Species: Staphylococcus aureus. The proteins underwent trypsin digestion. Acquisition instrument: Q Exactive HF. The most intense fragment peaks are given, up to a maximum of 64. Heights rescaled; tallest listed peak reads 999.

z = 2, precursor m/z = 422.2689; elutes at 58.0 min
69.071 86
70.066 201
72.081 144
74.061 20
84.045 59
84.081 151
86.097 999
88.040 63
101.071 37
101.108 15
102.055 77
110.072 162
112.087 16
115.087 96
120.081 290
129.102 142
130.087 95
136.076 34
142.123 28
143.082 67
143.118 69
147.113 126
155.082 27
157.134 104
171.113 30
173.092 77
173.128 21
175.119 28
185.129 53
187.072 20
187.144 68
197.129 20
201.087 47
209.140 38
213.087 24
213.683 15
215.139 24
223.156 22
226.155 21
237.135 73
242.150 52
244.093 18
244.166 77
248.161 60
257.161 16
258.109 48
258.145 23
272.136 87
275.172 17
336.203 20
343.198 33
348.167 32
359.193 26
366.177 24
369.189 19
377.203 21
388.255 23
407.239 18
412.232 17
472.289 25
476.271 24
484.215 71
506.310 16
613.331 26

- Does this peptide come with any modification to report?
  No modifications to list.

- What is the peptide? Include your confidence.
  ITIQLQK (85%)

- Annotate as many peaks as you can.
  imm(L/I) (86.097), imm(K-NH3) (84.081), y1-H2O (129.102), y1 (147.113), y1-NH3 (130.087), a2 (187.144), imm(Q-NH3) (84.045), imm(Q) (101.071), int TIQ (343.198), b2 (215.139), y2-NH3 (258.145), y3 (388.255), b2-H2O (197.129), imm(T) (74.061), y2 (275.172), y2-H2O (257.161), imm(K) (101.108)

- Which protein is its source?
  TelA-like protein SAV1406 (SAV1406, P60107), residues 140 to 146.

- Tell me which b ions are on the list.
  b2.

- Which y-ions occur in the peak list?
  y1, y2 and y3.

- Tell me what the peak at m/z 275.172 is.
  The signal at m/z 275.172 corresponds to y2, namely the last 2 residues (QK), charge 1+.